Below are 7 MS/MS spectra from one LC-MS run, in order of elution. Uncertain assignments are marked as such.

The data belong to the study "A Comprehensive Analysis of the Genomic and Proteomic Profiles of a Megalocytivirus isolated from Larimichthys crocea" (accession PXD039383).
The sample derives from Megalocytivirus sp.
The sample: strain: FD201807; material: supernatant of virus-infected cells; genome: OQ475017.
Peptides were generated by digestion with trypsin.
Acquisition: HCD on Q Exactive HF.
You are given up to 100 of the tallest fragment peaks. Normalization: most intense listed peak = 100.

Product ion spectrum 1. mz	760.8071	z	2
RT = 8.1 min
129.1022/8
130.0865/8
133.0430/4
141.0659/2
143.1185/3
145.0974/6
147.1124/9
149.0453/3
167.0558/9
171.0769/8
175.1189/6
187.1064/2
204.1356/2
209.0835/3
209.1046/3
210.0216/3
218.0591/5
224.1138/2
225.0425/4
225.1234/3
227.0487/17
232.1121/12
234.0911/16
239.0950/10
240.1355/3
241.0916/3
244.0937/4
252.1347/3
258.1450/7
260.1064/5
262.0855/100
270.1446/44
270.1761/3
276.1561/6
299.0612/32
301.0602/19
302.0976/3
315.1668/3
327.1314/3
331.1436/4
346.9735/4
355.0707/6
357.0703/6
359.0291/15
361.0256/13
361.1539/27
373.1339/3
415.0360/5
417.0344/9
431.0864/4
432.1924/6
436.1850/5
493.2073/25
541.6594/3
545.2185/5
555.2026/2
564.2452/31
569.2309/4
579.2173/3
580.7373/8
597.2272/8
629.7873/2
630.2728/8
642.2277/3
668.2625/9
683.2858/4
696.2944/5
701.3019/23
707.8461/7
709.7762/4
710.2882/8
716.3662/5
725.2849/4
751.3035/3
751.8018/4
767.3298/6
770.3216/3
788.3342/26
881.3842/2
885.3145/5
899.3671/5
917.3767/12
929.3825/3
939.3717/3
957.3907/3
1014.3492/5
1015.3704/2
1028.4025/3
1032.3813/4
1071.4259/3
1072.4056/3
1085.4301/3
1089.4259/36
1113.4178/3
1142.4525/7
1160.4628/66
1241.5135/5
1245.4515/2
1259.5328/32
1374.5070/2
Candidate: TC[Carbamidomethyl]VAD[Carbamidomethyl]ESHAGC[Carbamidomethyl]EK
Reliability: 75%
Other candidates: something else (confidence 25%)
Peak assignments: y1-H2O at 129.1022, y1-NH3 at 130.0865, C(cam) immonium at 133.0430, y1 at 147.1124, internal HA at 209.1046, internal GC[Carbamidomethyl] at 218.0591, internal C[Carbamidomethyl]V-CO at 232.1121, a2 at 234.0911, internal AD[Carbamidomethyl] at 244.0937, y2-H2O at 258.1450, internal C[Carbamidomethyl]V at 260.1064, b2 at 262.0855, y2 at 276.1561, internal D[Carbamidomethyl]E at 302.0976, internal C[Carbamidomethyl]VA at 331.1436, b3 at 361.1539, internal AD[Carbamidomethyl]E at 373.1339, b4 at 432.1924, y3 at 436.1850, y4 at 493.2073, y9++ at 545.2185, y5 at 564.2452, y10++ at 580.7373, y11++ at 630.2728, y6-H2O at 683.2858, y6 at 701.3019, y12++ at 710.2882, precursor-H2O++ at 751.8018, y7-H2O at 770.3216, y7 at 788.3342, y8-H2O at 899.3671, y8 at 917.3767, b8-H2O at 939.3717, b9 at 1028.4025, y9-H2O at 1071.4259, y9-NH3 at 1072.4056, b10 at 1085.4301, y9 at 1089.4259, y10-H2O at 1142.4525, y10 at 1160.4628, y11-H2O at 1241.5135, b11 at 1245.4515, y11 at 1259.5328, b12 at 1374.5070

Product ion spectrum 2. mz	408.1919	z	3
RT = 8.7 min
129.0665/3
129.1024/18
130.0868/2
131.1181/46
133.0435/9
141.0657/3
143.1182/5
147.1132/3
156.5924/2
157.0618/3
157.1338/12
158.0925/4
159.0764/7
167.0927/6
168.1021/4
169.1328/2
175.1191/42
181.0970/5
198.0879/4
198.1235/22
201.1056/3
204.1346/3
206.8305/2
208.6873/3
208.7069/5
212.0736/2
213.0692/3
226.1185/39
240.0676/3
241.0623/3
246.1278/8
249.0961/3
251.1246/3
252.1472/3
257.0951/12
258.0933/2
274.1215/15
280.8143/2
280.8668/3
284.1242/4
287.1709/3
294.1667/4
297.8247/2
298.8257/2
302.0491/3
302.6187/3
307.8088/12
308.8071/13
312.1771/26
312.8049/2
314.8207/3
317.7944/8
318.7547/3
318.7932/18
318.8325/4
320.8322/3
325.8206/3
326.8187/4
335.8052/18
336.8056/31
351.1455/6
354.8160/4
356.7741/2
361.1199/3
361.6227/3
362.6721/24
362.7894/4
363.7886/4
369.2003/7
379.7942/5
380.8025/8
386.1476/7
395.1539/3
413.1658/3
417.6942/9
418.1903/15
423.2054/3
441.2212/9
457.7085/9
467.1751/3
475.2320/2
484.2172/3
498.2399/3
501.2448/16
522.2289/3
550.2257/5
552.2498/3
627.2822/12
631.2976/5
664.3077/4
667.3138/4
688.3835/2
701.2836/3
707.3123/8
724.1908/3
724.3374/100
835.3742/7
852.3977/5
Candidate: IC[Carbamidomethyl]PQPE[Carbamidomethyl]EHR
Reliability: 75%
Other candidates: something else (confidence 25%)
Peak assignments: C(cam) immonium at 133.0435, y2++ at 156.5924, y1-NH3 at 158.0925, y1 at 175.1191, a2 at 246.1278, b2 at 274.1215, y2-H2O at 294.1667, y2 at 312.1771, y5++ at 362.6721, internal C[Carbamidomethyl]PQ at 386.1476, internal PE[Carbamidomethyl]E-H2O at 395.1539, internal PE[Carbamidomethyl]E at 413.1658, y6-H2O++ at 417.6942, y6-NH3++ at 418.1903, y3-H2O at 423.2054, y3 at 441.2212, y7++ at 475.2320, internal PE[Carbamidomethyl]EH at 550.2257, y4 at 627.2822, y5-NH3 at 707.3123, y5 at 724.3374, y6-NH3 at 835.3742, y6 at 852.3977

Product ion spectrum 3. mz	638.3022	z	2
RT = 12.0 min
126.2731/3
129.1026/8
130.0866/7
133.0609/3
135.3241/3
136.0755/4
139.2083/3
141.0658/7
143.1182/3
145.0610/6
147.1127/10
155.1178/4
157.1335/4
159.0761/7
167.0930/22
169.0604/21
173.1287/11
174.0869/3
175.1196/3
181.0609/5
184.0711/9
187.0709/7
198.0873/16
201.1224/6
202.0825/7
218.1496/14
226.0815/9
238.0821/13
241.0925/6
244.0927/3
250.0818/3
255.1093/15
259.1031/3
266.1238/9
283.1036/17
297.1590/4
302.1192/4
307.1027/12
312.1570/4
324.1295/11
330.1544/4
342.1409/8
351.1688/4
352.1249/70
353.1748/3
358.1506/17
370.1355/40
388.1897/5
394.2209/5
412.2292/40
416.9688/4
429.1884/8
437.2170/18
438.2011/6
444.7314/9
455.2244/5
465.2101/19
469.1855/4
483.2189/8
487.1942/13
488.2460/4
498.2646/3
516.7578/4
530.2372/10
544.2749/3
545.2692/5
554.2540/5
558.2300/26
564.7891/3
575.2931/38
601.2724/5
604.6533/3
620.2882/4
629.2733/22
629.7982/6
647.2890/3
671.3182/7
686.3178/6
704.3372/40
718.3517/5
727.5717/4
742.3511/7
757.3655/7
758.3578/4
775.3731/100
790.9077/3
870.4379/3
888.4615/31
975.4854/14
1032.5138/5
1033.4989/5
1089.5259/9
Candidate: EGGGSLAEYH[Carbamidomethyl]AK
Reliability: 90%
Mods: carbamidomethylation on H10 | From protein: Apolipoprotein A-I (APOA1, P15497) | Position in protein: 206-217
Peak assignments: y1-H2O at 129.1026, y1-NH3 at 130.0866, Y immonium at 136.0755, internal GS at 145.0610, y1 at 147.1127, a2 at 159.0761, b2-H2O at 169.0604, internal GGS-H2O at 184.0711, b2 at 187.0709, y2-NH3 at 201.1224, internal GGS at 202.0825, y2 at 218.1496, b3-H2O at 226.0815, b3 at 244.0927, internal GGGS at 259.1031, internal H[Carbamidomethyl]A at 266.1238, b4-H2O at 283.1036, internal YH[Carbamidomethyl]-CO at 330.1544, internal YH[Carbamidomethyl] at 358.1506, b5-H2O at 370.1355, y6++ at 388.1897, y3-H2O at 394.2209, y3 at 412.2292, internal YH[Carbamidomethyl]A at 429.1884, y7++ at 444.7314, internal EYH[Carbamidomethyl]-H2O at 469.1855, b6-H2O at 483.2189, internal EYH[Carbamidomethyl] at 487.1942, y8++ at 488.2460, y9++ at 516.7578, y10++ at 545.2692, b7-H2O at 554.2540, internal AEYH[Carbamidomethyl] at 558.2300, y4 at 575.2931, y5-H2O at 686.3178, y5 at 704.3372, y6-H2O at 757.3655, y6 at 775.3731, y7-H2O at 870.4379, y7 at 888.4615, y8 at 975.4854, y9 at 1032.5138, y10 at 1089.5259

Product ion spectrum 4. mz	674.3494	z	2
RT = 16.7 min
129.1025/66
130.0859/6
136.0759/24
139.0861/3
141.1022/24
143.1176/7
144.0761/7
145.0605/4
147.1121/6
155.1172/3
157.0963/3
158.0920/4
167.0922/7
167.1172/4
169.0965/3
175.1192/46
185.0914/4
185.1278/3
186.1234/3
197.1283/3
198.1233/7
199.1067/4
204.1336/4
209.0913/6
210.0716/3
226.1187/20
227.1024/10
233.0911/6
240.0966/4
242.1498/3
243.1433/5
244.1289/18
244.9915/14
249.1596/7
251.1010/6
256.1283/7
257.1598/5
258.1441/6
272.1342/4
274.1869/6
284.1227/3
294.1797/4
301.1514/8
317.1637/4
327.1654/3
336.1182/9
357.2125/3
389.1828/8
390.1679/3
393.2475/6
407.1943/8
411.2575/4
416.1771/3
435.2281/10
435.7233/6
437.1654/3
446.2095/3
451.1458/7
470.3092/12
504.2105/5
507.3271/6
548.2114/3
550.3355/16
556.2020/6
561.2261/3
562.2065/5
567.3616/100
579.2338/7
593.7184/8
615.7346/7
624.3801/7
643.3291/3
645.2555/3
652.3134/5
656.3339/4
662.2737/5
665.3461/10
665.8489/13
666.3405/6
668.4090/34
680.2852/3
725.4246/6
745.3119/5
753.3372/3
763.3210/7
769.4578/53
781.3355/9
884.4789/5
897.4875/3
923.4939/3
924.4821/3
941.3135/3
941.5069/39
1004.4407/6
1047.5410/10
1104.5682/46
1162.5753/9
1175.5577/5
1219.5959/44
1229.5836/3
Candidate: KDYD[Carbamidomethyl]TTPPVVR
Reliability: 75%
Other candidates: something else (confidence 25%)
Peak assignments: Y immonium at 136.0759, y1-NH3 at 158.0920, y1 at 175.1192, internal PV at 197.1283, internal TP at 199.1067, b2-H2O at 226.1187, b2-NH3 at 227.1024, b2 at 244.1289, y2-NH3 at 257.1598, y2 at 274.1869, internal PPV at 294.1797, internal YD[Carbamidomethyl] at 336.1182, b3-H2O at 389.1828, b3-NH3 at 390.1679, internal PPVV at 393.2475, b3 at 407.1943, internal YD[Carbamidomethyl]T at 437.1654, internal DYD[Carbamidomethyl] at 451.1458, y4 at 470.3092, y5-NH3 at 550.3355, b4-H2O at 561.2261, y5 at 567.3616, b5-H2O at 662.2737, precursor-H2O++ at 665.3461, precursor-H2O++ isotope at 665.8489, y6 at 668.4090, b5 at 680.2852, a6 at 753.3372, b6-H2O at 763.3210, y7 at 769.4578, b6 at 781.3355, y8-H2O at 923.4939, y8-NH3 at 924.4821, y8 at 941.5069, y9 at 1104.5682, y10 at 1219.5959

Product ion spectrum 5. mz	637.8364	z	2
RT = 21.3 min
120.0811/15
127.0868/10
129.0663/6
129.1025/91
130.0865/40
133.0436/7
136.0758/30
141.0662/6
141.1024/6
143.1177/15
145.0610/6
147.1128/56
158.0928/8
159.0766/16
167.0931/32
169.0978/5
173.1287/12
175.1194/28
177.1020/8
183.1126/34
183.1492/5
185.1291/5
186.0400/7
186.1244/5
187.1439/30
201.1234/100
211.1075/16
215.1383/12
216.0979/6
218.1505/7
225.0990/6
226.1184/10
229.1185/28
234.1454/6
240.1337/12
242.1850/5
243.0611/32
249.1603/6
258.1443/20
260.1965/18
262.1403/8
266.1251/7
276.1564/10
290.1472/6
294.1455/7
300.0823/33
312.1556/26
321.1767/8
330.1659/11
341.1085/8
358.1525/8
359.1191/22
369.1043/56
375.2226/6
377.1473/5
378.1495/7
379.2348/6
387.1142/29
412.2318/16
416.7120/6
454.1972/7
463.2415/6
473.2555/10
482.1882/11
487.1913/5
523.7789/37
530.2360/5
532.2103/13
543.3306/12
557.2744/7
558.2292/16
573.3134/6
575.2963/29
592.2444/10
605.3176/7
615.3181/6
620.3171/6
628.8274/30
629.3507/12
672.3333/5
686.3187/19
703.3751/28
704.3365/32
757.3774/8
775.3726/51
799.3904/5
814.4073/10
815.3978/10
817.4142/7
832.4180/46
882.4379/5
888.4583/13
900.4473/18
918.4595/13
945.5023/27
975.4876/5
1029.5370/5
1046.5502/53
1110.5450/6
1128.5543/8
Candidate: EVTLED[Carbamidomethyl]RLDK
Reliability: 70%
Other candidates: something else (confidence 30%)
Peak assignments: y1-H2O at 129.1025, y1-NH3 at 130.0865, y1 at 147.1128, a2 at 201.1234, b2-H2O at 211.1075, b2 at 229.1185, y2 at 262.1403, b3-H2O at 312.1556, b3 at 330.1659, y3 at 375.2226, y6++ at 416.7120, y7++ at 473.2555, y8++ at 523.7789, y9++ at 573.3134, precursor-H2O++ at 628.8274, y5 at 703.3751, y6-H2O at 814.4073, y6-NH3 at 815.3978, y6 at 832.4180, b7-H2O at 882.4379, b7 at 900.4473, y7 at 945.5023, y8 at 1046.5502, b9-H2O at 1110.5450, b9 at 1128.5543

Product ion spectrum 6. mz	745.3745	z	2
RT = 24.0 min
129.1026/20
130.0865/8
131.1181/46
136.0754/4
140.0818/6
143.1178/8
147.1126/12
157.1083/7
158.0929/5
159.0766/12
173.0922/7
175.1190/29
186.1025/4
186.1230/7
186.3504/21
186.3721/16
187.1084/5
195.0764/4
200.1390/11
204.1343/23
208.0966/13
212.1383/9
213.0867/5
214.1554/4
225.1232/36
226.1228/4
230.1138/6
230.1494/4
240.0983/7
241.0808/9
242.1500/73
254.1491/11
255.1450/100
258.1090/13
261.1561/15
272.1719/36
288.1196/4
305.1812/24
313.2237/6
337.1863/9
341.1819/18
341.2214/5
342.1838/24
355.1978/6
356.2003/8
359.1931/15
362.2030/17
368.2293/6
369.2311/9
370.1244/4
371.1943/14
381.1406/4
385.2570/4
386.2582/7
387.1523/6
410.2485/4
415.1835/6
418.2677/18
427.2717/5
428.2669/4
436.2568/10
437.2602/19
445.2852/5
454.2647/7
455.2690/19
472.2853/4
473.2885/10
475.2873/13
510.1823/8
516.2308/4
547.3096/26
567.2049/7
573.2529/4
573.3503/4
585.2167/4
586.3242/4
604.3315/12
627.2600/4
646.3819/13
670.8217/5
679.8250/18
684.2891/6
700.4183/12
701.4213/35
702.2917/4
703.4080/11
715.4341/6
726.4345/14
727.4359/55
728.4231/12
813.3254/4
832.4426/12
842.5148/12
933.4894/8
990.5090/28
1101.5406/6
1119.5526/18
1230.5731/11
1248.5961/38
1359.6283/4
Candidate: IQEEGTEVE[Carbamidomethyl]LTGK
Reliability: 40%
Other candidates: IQEEGTE[Carbamidomethyl]VELTGK (confidence 30%); something else (confidence 30%)
These differ only in where the modification sits.
Peak assignments (first sequence): y1-H2O at 129.1026, y1-NH3 at 130.0865, y1 at 147.1126, y2-H2O at 186.1230, y2-NH3 at 187.1084, y2 at 204.1343, a2 at 214.1554, b2-NH3 at 225.1232, b2 at 242.1500, internal EGT at 288.1196, y3 at 305.1812, b3 at 371.1943, internal QEE at 387.1523, internal EVE[Carbamidomethyl] at 415.1835, y4 at 418.2677, internal TEVE[Carbamidomethyl] at 516.2308, y5-H2O at 586.3242, y5 at 604.3315, y12-H2O++ at 679.8250, y7 at 832.4426, y8 at 933.4894, y9 at 990.5090, y10-H2O at 1101.5406, y10 at 1119.5526, y11-H2O at 1230.5731, y11 at 1248.5961, y12-NH3 at 1359.6283

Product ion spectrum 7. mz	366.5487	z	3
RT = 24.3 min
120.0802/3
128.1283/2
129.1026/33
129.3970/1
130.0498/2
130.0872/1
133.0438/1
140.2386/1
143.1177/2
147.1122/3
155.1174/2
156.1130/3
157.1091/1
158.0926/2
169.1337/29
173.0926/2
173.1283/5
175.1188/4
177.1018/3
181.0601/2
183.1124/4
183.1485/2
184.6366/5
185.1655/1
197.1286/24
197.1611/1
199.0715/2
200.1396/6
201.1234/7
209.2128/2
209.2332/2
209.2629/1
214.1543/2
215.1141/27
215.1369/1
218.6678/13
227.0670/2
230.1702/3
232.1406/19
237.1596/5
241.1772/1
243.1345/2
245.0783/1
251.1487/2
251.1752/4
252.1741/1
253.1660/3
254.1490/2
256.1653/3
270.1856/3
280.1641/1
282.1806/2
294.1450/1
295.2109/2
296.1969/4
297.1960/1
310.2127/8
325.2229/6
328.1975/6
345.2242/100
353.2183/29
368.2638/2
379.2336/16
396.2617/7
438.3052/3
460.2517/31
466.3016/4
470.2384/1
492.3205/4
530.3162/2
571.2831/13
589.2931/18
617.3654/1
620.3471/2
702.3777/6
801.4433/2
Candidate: no confident match